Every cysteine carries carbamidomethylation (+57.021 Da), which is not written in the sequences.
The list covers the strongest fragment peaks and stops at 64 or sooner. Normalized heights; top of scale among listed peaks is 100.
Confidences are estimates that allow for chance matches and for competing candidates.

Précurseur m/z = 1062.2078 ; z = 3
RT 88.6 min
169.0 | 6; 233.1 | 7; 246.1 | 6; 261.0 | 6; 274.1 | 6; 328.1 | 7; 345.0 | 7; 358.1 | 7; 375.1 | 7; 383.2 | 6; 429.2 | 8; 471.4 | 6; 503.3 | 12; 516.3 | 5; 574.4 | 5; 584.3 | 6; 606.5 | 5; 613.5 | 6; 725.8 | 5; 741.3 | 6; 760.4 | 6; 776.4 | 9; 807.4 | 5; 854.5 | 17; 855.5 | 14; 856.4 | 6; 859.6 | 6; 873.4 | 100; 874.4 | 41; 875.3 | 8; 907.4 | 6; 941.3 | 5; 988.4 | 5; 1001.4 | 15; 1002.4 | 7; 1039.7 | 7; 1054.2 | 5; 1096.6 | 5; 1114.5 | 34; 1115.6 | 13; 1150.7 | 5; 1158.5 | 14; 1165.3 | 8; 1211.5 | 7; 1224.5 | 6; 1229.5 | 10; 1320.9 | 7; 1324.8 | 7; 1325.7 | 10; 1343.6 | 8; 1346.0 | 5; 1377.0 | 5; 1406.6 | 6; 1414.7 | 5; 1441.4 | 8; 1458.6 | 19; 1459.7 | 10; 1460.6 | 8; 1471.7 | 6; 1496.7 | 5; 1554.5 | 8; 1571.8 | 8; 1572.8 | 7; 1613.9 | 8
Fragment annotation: {"y2": 246.1, "y3-NH3": 358.1, "y3": 375.1, "y4": 503.3, "b7": 741.3, "y6": 776.4, "b15(2+)": 807.4, "b8": 854.5, "y7": 873.4, "y7 M+1": 874.4, "y8": 1001.4, "y8 M+1": 1002.4, "y9 or b10": 1114.5, "y10": 1229.5, "b12": 1324.8, "y11-H2O": 1325.7, "y11": 1343.6, "y12": 1458.6, "y12 M+1": 1459.7, "b13": 1471.7, "b27-H2O(2+)": 1496.7, "y13": 1571.8, "y13 M+1": 1572.8, "b15": 1613.9}
Match: KPVEEGTLPYPIFAAIDNDLQPSWQEAR
How sure: 99%
Mass error: +4.4 ppm
Matched intensity: 57%
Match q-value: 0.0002
From protein: Cytosolic phospholipase A2 gamma (PLA2G4C, Q9UP65)
Protein positions: 160-187
Taxon: Homo sapiens
Order not fixed by the main ion series: K1-T7, P9-I12, D19-L20, S23-W24, A27-R28

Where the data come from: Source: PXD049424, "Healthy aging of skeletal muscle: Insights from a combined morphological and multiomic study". In terms of species, the sample is from Homo sapiens. Digestion of the proteins employed trypsin. Mass spectrometer Orbitrap Fusion Lumos, fragmentation HCD. Fragments were measured at unit resolution, so match them within 0.5 m/z.